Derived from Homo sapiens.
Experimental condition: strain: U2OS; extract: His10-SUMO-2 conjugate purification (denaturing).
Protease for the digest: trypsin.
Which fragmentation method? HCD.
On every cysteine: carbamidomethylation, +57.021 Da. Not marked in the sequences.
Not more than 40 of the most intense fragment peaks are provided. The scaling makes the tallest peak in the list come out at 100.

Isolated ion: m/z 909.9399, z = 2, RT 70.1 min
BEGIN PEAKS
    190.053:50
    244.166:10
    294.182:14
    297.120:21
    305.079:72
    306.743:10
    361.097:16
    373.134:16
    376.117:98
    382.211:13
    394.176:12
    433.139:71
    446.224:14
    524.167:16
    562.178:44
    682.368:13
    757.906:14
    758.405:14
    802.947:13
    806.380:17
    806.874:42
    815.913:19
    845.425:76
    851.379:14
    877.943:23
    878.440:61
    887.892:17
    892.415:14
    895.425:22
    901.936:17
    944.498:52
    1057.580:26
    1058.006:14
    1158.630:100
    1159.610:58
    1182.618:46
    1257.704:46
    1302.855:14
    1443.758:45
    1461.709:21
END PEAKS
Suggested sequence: [Acetyl]-M[Oxidation]DAGEVTLVNHNSVFK (0.99)
Modified residues: acetylation on the N-terminus and oxidation on M1
Formula: C78H123N21O27S
Theoretical neutral mass: 1817.8618 Da
Precursor mass error: +1.9 ppm
Matched intensity: 60%
Protein match: Sentrin-specific protease 1 (SENP1, Q9P0U3)
Location: 10-25
Observed mass: 1817.865 Da
Marked peaks: 294.182 y2+, 845.425 y7+, 944.498 y8+, 1057.580 y9+, 1158.630 y10+, 1257.704 y11+, 1443.758 y13+, 757.906 y14++, 190.053 b1+, 305.079 b2+, 376.117 b3+, 433.139 b4+, 562.178 b5+, 877.943 prec-CH4SO++, 373.134 int(DAGE), 758.405 y14++ iso1